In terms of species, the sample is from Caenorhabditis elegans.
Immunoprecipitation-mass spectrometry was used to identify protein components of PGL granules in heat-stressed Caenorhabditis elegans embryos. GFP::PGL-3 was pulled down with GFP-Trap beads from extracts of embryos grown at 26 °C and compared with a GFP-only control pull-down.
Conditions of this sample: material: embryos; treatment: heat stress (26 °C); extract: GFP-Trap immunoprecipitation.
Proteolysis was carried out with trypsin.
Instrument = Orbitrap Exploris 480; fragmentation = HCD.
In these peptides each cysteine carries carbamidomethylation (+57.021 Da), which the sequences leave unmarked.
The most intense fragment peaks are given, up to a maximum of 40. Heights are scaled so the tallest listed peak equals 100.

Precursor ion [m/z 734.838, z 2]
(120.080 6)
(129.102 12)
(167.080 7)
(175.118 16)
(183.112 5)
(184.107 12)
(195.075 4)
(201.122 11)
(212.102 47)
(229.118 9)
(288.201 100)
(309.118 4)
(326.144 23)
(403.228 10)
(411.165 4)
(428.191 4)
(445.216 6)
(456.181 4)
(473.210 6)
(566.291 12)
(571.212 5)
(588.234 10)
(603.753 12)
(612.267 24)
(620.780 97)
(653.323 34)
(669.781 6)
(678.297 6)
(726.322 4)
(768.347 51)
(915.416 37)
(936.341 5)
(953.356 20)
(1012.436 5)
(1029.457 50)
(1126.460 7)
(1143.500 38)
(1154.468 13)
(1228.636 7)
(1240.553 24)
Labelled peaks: y1 175.118, y2 288.201, y3 403.228, y4 566.291, y5 653.323, y6 768.347, y7 915.416, y8 1029.457, y9 1143.500, y10 1240.553, y10^2 620.780, y11^2 678.297, b2 229.118, y8-NH3 1012.436, y10-NH3^2 612.267, y11-NH3^2 669.781, a2 201.122, precursor-NH3^2 726.322, internal PN-CO 184.107, internal PN 212.102, internal PNN 326.144, internal PNNF 473.210, internal PNNFD 588.234, imm. F 120.080
Peptide matches:
1. LDPNNFDSYDIR, confident
PTMs: none | Elemental formula: C64H93N17O23 | Monoisotopic mass: 1467.6630 Da | Bond coverage: 11 of 11 | Protein: Dual specificity mitogen-activated protein kinase kinase mek-1 (mek-1, Q21307) | Precursor neutral mass: 1467.661 Da | Residues whose order the peaks leave open: none